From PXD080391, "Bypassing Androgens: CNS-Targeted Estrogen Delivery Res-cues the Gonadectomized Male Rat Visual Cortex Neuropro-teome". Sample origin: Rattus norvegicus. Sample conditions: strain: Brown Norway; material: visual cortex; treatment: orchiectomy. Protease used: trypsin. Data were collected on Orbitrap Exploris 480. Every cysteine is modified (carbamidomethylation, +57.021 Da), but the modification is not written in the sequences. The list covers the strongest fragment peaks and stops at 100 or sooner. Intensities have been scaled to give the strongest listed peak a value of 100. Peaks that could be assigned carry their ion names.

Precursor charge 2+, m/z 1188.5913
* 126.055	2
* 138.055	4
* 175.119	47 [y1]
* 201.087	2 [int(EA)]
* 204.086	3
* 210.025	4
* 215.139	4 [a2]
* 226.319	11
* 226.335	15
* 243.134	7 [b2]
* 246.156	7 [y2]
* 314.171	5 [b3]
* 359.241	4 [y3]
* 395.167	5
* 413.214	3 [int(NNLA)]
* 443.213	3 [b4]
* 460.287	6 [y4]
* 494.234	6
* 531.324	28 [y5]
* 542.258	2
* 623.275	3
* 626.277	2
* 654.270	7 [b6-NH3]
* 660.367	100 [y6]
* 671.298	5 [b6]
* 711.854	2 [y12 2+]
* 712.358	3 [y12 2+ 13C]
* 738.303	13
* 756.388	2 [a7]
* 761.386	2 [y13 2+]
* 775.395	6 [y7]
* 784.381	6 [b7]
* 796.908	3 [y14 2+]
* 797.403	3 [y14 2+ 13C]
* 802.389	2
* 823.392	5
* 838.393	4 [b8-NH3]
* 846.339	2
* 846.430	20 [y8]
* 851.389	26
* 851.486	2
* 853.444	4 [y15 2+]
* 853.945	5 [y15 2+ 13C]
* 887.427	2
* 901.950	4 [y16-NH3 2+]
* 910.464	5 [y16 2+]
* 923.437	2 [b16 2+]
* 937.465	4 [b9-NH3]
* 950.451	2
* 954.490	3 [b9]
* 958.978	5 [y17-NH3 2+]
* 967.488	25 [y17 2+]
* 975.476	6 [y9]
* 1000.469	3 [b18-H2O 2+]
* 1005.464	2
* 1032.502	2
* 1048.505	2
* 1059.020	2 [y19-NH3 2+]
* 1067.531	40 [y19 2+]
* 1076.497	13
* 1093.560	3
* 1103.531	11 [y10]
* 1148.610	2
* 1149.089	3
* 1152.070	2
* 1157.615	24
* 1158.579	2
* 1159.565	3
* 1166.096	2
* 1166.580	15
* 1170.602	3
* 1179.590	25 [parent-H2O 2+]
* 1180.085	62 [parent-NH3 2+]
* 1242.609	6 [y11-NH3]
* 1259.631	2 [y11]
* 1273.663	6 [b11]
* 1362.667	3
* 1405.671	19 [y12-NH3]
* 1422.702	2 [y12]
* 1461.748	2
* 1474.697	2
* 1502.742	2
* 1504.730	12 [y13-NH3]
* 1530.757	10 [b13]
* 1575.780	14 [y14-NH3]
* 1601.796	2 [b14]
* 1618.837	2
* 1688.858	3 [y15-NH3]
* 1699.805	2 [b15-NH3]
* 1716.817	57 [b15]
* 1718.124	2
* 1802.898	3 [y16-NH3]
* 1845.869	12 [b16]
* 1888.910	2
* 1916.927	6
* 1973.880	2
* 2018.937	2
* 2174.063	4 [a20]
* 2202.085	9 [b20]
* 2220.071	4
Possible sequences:
* LEAENNLAVYRQEADEATLAR: 99%
Mods: none | Molecular formula: C100H162N30O37 | Mass error: -1.5 ppm | Backbone bonds with an ion: 19 of 20 | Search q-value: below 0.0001 | Protein match: Glial fibrillary acidic protein (Gfap, P47819) | Position in protein: 161-181 | Species: Rattus norvegicus | Observed mass: 2375.168 Da | Residues whose order the peaks leave open: L1-E2